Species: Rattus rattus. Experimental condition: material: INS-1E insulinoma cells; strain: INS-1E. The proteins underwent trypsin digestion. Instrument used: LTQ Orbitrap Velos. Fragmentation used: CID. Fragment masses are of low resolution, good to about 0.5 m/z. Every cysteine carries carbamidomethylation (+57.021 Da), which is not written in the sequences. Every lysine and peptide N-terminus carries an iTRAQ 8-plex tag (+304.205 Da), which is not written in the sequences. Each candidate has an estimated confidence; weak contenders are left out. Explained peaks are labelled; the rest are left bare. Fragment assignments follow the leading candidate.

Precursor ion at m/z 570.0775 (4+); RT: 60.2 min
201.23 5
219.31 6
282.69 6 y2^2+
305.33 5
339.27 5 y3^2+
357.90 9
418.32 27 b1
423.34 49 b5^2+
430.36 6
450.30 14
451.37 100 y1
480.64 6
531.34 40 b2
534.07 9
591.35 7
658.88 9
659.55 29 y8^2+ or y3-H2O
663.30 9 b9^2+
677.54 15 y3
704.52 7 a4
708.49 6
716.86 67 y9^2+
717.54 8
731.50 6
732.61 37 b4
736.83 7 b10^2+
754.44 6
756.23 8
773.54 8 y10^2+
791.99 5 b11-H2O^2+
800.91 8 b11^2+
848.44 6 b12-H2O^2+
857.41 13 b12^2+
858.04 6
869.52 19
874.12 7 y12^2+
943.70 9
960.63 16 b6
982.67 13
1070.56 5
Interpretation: IISNLDYSDFQIIK
Est. probability: 99%
Mods: only the fixed ones; Elemental formula: C91[13C]14H169N23[15N]2O30; Monoisotopic mass: 2276.2878 Da; Precursor error: -3.0 ppm; Bonds covered: 10 of 13; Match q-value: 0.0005; Observed mass: 2276.281 Da; Residues the ladder does not order: S3-N4, Y7-D9